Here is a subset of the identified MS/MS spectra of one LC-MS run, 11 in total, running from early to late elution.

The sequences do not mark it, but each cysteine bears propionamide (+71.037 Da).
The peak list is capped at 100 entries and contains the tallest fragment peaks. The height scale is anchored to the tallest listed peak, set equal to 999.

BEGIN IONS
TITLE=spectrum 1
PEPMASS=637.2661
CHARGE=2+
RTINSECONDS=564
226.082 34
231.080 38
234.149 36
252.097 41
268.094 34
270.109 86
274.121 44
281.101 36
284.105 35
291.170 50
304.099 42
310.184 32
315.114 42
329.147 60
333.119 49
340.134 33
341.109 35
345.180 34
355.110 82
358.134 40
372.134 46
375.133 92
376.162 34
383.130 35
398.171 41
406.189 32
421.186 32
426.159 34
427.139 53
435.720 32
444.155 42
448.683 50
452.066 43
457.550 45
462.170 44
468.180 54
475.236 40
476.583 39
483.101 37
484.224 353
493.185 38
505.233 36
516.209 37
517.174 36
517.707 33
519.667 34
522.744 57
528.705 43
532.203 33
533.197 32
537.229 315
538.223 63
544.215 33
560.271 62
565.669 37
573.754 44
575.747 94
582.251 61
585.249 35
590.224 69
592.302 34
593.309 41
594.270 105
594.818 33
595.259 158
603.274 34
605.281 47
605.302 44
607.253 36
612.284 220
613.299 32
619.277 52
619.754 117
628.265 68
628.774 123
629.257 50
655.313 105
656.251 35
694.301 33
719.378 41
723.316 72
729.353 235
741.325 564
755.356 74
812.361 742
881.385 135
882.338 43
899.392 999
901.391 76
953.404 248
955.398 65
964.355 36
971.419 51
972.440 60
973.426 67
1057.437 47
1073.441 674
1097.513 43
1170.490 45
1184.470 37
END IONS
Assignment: AECSAEQCYK
P(correct): 99%
Competing matches: none close
Elemental formula: C51H80N14O20S2; Precursor mass error: +4.8 ppm; Bonds covered: 7 of 9; From protein: NADP-dependent malic enzyme (ME1, P48163)
Peaks accounted for: 899.392 y7; 812.361 y6; 1073.441 y8; 741.325 y5; 484.224 y3; 537.229 y8^2; 612.284 y4; 595.259 y4-NH3; 881.385 y7-H2O; 594.270 y4-H2O; 375.133 b3; 723.316 y5-H2O; 628.265 parent-H2O^2; 329.147 internal AEQ; 462.170 b4; 528.705 y8-NH3^2; 304.099 internal EC; 444.155 b4-H2O; 398.171 y6-NH3^2; 1184.470 y9-H2O; 964.355 b8; 533.197 b5

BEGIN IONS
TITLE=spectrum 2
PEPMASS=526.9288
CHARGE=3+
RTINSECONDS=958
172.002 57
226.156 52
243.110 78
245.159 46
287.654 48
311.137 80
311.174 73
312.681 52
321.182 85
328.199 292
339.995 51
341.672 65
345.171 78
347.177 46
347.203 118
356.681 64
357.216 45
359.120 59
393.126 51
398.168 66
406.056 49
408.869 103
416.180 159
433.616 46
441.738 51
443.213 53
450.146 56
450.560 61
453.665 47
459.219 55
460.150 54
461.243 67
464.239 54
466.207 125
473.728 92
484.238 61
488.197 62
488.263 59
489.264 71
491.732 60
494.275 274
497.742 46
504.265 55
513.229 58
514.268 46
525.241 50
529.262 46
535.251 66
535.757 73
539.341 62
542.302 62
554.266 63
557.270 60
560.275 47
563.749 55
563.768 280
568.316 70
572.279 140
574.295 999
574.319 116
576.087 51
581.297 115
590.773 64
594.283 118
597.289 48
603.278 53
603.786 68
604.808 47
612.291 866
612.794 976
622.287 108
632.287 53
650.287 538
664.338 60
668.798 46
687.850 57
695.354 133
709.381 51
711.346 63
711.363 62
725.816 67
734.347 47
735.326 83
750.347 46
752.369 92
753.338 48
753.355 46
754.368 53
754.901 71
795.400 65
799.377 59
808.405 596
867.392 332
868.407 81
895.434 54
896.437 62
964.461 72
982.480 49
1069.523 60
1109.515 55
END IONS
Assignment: AGGGIPGSSSPHPGTGSR
P(correct): 99%
Competing matches: none close
Elemental formula: C64H103N23O24; Precursor mass error: +6.3 ppm; Bonds covered: 11 of 17; From protein: Arf-GAP with GTPase, ANK repeat and PH domain-containing protein 2 (AGAP2, Q99490)
Peaks accounted for: 574.295 y6; 612.794 y13^2 isotope; 612.291 y13^2; 808.405 y8; 563.768 y12^2; 416.180 internal PGSSS; 868.407 b11; 243.110 b4; 535.757 y11^2 isotope; 964.461 y10-H2O; 603.786 y13-NH3^2; 535.251 y11^2; 711.346 y7; 896.437 y9 isotope; 484.238 y16^3; 491.732 y10^2; 557.270 y6-NH3; 1069.523 y11; 513.229 internal PGSSSP; 1109.515 y12-NH3; 895.434 y9; 603.278 y13-H2O^2; 754.368 y17^2; 982.480 y10; 597.289 b8; 287.654 y6^2; 753.355 b10-H2O; 347.177 y7-H2O^2

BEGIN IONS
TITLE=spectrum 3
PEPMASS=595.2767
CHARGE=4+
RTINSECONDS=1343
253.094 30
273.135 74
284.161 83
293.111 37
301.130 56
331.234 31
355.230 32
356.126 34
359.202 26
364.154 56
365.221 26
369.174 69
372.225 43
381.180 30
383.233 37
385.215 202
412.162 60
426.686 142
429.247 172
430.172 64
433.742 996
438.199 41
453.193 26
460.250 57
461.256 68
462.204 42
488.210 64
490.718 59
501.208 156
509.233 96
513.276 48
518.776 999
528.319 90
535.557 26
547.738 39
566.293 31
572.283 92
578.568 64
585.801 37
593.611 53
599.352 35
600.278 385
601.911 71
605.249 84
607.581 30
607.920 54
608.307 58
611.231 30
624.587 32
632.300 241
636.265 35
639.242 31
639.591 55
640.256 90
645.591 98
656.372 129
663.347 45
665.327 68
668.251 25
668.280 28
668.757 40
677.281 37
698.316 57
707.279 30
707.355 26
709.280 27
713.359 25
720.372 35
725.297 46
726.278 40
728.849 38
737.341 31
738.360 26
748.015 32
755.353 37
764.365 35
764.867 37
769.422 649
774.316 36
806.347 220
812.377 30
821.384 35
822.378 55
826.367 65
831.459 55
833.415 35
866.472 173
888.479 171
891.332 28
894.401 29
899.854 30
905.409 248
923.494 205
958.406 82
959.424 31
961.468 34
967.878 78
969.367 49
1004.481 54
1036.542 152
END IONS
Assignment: HYEAVHDAGNDSGHGGESNLALK
P(correct): 99%
Competing matches: none close
Elemental formula: C99H148N32O37; Precursor mass error: +3.9 ppm; Bonds covered: 18 of 22; From protein: Early endosome antigen 1 (EEA1, Q15075)
Peaks accounted for: 600.278 b5; 888.479 y9; 501.208 b4; 426.686 b7^2; 645.591 b19^3; 572.283 a5; 640.256 b12-NH3^2; 605.249 b11^2; 967.878 b19^2; 273.135 a2; 369.174 b6^2; 578.568 b17^3; 430.172 b3; 412.162 b3-H2O; 490.718 b9^2; 301.130 b2; 831.459 y8; 607.920 b18^3 isotope; 593.611 y18^3; 513.276 y10^2; 462.204 b8^2; 668.757 b13-NH3^2; 547.738 b10^2; 755.353 y16-NH3^2; 677.281 b13^2; 774.316 b15^2; 821.384 y17^2; 331.234 y3; 737.341 b6; 812.377 y17-H2O^2; 607.581 b18^3; 668.280 b13-H2O^2; 453.193 b8-H2O^2; 535.557 b16^3

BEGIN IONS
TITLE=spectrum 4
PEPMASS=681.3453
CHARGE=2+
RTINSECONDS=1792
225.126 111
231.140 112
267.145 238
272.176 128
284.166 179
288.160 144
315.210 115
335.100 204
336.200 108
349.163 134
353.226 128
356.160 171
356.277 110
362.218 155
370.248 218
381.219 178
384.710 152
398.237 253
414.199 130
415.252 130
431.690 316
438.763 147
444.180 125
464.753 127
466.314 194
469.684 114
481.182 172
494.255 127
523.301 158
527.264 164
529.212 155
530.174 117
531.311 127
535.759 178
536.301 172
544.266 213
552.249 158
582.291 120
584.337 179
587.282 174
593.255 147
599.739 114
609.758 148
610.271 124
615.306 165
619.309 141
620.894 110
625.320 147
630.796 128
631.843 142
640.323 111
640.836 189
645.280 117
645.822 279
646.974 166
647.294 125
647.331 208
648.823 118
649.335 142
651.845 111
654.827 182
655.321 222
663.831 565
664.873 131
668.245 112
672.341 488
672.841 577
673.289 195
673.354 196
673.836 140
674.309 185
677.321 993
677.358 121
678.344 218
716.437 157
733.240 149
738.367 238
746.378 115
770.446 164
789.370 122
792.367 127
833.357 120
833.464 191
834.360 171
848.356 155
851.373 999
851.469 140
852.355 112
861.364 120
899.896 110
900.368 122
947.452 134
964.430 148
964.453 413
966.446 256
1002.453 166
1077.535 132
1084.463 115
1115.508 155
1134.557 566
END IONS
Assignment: QVGIICGQESTR
P(correct): 90%
Competing matches: none close
Elemental formula: C55H96N18O20S; Precursor mass error: -0.6 ppm; Bonds covered: 5 of 11; From protein: TGF-beta-activated kinase 1 and MAP3K7-binding protein 1 (TAB1, Q15750)
Peaks accounted for: 851.373 y7; 677.321 y6; 672.841 parent-H2O^2 isotope; 1134.557 y10; 672.341 parent-H2O^2; 964.453 y8; 398.237 b4; 267.145 b3-H2O; 370.248 a4; 1077.535 y9; 833.357 y7-H2O

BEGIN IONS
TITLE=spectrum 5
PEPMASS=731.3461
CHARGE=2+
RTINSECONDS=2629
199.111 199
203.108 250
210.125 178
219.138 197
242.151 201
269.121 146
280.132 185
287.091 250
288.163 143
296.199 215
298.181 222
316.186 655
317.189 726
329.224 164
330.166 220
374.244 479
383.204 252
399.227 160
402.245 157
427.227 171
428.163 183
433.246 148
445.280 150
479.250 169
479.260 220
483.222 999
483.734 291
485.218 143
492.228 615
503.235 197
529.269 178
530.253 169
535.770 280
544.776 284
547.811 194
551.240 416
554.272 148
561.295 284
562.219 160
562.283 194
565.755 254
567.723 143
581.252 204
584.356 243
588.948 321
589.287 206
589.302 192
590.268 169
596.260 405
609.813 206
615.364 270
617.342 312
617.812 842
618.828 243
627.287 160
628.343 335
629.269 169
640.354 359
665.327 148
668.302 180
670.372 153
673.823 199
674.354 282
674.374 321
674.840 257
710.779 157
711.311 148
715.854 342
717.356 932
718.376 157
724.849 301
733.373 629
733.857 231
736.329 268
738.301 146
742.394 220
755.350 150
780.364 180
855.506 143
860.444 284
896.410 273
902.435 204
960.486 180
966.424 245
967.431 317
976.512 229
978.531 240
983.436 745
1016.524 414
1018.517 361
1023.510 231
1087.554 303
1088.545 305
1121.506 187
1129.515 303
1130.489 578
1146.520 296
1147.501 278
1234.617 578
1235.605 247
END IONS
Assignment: NHCGIASAASYPTV
P(correct): 90%
Competing matches: none close
Elemental formula: C62H96N18O21S; Precursor mass error: +4.0 ppm; Bonds covered: 5 of 13; From protein: Procathepsin L (CTSL, P07711)
Peaks accounted for: 483.222 b10-H2O^2; 983.436 b10; 316.186 y3; 492.228 b10^2; 596.260 b5; 1018.517 y11-H2O; 1146.520 b11; 896.410 b9; 736.329 b7-H2O; 966.424 b10-NH3; 298.181 y3-H2O; 242.151 internal GIA; 219.138 y2; 479.250 y4; 665.327 y13-H2O^2

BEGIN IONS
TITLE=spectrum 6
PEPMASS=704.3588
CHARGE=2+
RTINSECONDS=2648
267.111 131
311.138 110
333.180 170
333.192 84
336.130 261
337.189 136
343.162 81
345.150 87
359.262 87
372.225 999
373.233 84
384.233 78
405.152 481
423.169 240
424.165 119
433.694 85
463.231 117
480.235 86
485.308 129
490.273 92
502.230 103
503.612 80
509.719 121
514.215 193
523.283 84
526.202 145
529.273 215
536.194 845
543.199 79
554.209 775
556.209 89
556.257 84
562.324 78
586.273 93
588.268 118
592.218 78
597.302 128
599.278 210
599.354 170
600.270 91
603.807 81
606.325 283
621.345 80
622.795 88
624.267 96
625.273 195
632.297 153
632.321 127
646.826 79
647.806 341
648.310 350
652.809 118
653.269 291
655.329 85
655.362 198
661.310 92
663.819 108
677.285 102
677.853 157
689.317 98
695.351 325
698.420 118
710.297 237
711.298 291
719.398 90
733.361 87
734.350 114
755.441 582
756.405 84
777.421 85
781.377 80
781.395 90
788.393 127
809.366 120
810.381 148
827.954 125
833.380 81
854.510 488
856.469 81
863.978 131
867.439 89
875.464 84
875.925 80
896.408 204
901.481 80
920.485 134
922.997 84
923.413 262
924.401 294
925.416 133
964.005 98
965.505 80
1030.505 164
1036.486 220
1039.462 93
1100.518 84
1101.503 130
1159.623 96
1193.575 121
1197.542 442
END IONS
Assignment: ITYCHLPFQSK
P(correct): 90%
Competing matches: none close
Elemental formula: C65H98N16O17S; Precursor mass error: +1.0 ppm; Bonds covered: 6 of 10; From protein: Syntaxin-binding protein 5-like (STXBP5L, Q9Y2K9)
Peaks accounted for: 648.310 y10^2 isotope; 647.806 y10^2; 695.351 parent-H2O^2; 606.325 y5; 1030.505 y8; 597.302 y9^2; 1193.575 y9; 689.317 b5; 661.310 a5; 719.398 y6; 622.795 b10-NH3^2; 856.469 y7

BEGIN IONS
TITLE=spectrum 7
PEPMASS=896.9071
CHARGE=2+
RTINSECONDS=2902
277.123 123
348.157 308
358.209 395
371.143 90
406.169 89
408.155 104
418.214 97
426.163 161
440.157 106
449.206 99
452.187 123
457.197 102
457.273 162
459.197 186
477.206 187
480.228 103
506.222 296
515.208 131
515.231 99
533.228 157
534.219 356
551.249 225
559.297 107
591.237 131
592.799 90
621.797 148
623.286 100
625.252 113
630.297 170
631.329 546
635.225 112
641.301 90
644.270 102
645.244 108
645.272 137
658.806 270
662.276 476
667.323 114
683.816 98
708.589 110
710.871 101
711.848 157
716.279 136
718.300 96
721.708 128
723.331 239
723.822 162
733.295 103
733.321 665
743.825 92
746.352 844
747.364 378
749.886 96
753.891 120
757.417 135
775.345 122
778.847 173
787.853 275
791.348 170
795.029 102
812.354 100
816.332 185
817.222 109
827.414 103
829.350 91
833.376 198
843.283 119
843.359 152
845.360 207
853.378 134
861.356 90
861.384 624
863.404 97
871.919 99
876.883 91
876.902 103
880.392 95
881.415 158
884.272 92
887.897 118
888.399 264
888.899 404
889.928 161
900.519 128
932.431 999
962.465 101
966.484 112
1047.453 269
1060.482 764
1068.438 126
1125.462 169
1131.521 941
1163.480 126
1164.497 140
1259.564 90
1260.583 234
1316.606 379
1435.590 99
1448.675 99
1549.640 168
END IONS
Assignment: AFEEGQAQWDCVNPK
P(correct): 99%
Competing matches: none close
Elemental formula: C78H113N21O26S; Precursor mass error: +6.1 ppm; Bonds covered: 12 of 14; From protein: Copine-7 (CPNE7, Q9UBL6)
Peaks accounted for: 932.431 y7; 1131.521 y9; 746.352 y6; 1060.482 y8; 733.321 b7; 861.384 b8; 631.329 y5; 662.276 b6; 888.899 parent-NH3^2 isotope; 358.209 y3; 1316.606 y11; 534.219 b5; 348.157 b3; 506.222 a5; 787.853 y13^2; 658.806 y11^2; 1047.453 b9; 888.399 parent-NH3^2; 723.331 y12^2; 833.376 a8; 477.206 b4; 778.847 y13-H2O^2; 630.297 y10^2; 1549.640 b13; 457.273 y4; 843.359 b8-H2O; 716.279 b7-NH3; 887.897 parent-H2O^2; 645.244 b6-NH3; 644.270 b6-H2O; 449.206 a4; 1435.590 b12; 1259.564 y10

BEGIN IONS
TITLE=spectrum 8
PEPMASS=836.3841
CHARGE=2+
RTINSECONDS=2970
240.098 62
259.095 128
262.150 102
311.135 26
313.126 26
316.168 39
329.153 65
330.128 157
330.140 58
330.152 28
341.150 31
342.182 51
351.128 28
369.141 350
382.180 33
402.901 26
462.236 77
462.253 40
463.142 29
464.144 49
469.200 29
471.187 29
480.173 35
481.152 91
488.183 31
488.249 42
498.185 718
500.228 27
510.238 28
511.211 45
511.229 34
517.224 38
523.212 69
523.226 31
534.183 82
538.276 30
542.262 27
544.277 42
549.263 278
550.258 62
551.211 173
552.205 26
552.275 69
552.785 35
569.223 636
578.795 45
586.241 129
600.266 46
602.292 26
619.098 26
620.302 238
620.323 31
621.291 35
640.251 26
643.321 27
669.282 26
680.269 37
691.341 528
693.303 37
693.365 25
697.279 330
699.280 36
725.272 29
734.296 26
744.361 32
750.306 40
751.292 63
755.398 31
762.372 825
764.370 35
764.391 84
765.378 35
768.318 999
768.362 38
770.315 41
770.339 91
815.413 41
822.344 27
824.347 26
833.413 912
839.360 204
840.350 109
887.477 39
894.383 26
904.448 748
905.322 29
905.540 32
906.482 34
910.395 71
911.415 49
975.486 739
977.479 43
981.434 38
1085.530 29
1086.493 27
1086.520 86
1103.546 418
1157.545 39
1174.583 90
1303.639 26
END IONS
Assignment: (-17.03)-QQEEAQAAAAAASAESR
P(correct): 99%
Competing matches: none close
Elemental formula: C66H106N22O29; Precursor mass error: +2.4 ppm; Bonds covered: 13 of 16; From protein: Sodium channel protein type 2 subunit alpha (SCN2A, Q99250)
Peaks accounted for: 768.318 b7; 833.413 y9; 762.372 y8; 904.448 y10; 975.486 y11; 498.185 b4; 569.223 b5; 691.341 y7; 1103.546 y12; 369.141 b3; 697.279 b6; 549.263 y5; 620.302 y6; 839.360 b8; 551.211 b5-H2O; 330.128 internal EEA; 259.095 internal EE; 262.150 y2; 481.152 b4-NH3; 1174.583 y13; 1086.520 y12-NH3; 462.236 y4; 910.395 b9; 552.275 y12^2; 751.292 b7-NH3; 240.098 b2; 578.795 y13-H2O^2; 488.249 y11^2; 815.413 y9-H2O; 750.306 b7-H2O; 1157.545 y13-NH3; 981.434 b10; 480.173 b4-H2O; 744.361 y8-H2O; 341.150 a3; 1085.530 y12-H2O; 351.128 b3-H2O; 643.321 y14-H2O^2; 602.292 y6-H2O; 669.282 a6; 1303.639 y14

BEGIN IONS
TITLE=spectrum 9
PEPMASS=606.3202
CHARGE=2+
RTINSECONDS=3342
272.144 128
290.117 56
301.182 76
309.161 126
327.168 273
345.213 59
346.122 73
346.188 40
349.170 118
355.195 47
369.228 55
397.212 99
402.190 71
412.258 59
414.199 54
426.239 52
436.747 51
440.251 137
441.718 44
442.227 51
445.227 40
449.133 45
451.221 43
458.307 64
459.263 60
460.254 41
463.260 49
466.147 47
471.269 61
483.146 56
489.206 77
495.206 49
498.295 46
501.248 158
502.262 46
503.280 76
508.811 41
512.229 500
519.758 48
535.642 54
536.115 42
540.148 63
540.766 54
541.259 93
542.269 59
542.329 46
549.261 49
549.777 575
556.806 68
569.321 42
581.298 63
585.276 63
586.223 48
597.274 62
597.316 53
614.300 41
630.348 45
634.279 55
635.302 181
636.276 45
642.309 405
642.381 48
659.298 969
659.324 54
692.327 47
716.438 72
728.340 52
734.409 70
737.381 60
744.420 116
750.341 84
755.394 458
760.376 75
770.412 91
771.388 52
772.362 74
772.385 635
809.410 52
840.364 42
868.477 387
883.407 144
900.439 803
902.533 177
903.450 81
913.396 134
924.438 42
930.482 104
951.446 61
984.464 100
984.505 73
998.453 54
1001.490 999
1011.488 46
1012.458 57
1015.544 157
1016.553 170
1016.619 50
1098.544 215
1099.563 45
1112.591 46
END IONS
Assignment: IPTQLFYCR
P(correct): 99%
Competing matches: none close
Elemental formula: C56H86N14O14S; Precursor mass error: +7.4 ppm; Bonds covered: 7 of 8; From protein: Volume-regulated anion channel subunit LRRC8A (LRRC8A, Q8IWT6)
Peaks accounted for: 1001.490 y7; 659.298 y4; 900.439 y6; 772.385 y5; 549.777 y8^2; 512.229 y3; 327.168 internal PTQ; 1098.544 y8; 501.248 y7^2; 883.407 y6-NH3; 440.251 b4; 349.170 y2; 984.464 y7-NH3; 541.259 y8-NH3^2; 412.258 a4; 540.766 y8-H2O^2; 597.316 parent-H2O^2; 495.206 y3-NH3

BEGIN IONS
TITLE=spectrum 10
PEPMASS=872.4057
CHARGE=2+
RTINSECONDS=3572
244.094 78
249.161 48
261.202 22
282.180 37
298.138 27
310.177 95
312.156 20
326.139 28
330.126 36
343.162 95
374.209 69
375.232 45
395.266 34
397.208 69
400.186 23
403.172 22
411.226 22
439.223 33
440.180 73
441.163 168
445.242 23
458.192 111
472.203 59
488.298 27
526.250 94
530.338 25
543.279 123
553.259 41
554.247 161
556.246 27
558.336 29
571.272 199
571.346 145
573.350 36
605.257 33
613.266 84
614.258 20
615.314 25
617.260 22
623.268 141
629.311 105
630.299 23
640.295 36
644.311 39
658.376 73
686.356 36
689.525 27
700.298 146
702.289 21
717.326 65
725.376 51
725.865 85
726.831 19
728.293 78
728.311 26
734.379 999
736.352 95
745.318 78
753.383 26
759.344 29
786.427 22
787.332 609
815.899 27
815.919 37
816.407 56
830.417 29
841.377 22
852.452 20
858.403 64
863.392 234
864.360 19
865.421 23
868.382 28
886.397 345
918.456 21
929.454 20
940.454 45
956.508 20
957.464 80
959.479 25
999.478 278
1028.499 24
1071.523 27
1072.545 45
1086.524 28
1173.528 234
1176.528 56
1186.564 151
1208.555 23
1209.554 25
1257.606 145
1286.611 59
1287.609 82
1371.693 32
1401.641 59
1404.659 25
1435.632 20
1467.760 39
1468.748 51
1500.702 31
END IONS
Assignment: QDVDLCLVSSCEYK
P(correct): 99%
Competing matches: none close
Elemental formula: C73H118N18O27S2; Precursor mass error: +6.5 ppm; Bonds covered: 11 of 13; From protein: Microtubule-associated protein 1B (MAP1B, P46821)
Peaks accounted for: 787.332 y6; 886.397 y7; 999.478 y8; 863.392 parent-H2O^2; 1173.528 y9; 571.272 b5; 441.163 b4-NH3; 554.247 b5-NH3; 700.298 y5; 543.279 a5; 458.192 b4; 310.177 y2; 343.162 b3; 613.266 y4; 1287.609 y10 isotope; 957.464 b8; 745.318 b6; 728.293 b6-NH3; 244.094 b2; 440.180 b4-H2O; 717.326 a6; 858.403 b7; 1401.641 y11; 1286.611 y10; 940.454 b8-NH3; 553.259 b5-H2O; 439.223 y3; 1500.702 y12; 868.382 y7-H2O; 326.139 b3-NH3; 841.377 b7-NH3

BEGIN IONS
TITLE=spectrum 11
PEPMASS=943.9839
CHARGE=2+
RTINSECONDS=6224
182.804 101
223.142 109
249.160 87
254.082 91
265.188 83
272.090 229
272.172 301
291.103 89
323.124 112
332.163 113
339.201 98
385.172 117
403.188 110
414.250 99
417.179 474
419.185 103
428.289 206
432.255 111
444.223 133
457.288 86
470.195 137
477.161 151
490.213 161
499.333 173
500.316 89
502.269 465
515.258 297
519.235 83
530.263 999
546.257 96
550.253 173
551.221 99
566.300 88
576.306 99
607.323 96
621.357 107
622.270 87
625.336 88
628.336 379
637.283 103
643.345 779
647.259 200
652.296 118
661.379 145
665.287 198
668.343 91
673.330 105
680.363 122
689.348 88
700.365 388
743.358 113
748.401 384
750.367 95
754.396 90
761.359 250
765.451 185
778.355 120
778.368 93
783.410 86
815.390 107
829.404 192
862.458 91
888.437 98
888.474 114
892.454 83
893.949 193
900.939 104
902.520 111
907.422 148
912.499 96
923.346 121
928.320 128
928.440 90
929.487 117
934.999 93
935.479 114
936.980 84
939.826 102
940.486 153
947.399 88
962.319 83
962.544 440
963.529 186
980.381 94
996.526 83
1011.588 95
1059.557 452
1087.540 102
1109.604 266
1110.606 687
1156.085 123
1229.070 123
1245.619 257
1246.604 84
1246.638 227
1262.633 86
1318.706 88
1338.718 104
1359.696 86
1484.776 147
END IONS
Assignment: DSSLFDIFTLSCNLLK
P(correct): 90%
Competing matches: none close
Elemental formula: C85H135N19O27S; Precursor mass error: +2.0 ppm; Bonds covered: 7 of 15; From protein: Exportin-7 (XPO7, Q9UIA9)
Peaks accounted for: 962.544 y8; 748.401 y6; 1109.604 y9; 272.090 b3-H2O; 647.259 b6-H2O; 665.287 b6; 550.253 b5; 907.422 b8-H2O; 1484.776 y12; 661.379 y5; 385.172 b4-H2O; 935.479 parent-NH3^2; 403.188 b4; 637.283 a6; 750.367 a7; 778.368 b7; 934.999 parent-H2O^2

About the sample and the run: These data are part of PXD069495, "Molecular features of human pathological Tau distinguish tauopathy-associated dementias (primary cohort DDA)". Sampled organism(s): Homo sapiens. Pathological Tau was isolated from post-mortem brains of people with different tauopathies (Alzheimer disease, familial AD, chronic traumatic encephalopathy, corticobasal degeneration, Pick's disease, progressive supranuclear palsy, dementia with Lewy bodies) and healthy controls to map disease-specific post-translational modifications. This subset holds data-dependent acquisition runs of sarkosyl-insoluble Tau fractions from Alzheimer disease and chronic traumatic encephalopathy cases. Sample details: material: cerebral cortex; clinical group: Alzheimer disease; extract: sarkosyl-insoluble fraction. Enzyme: trypsin. Measurements were performed with timsTOF Pro as the instrument.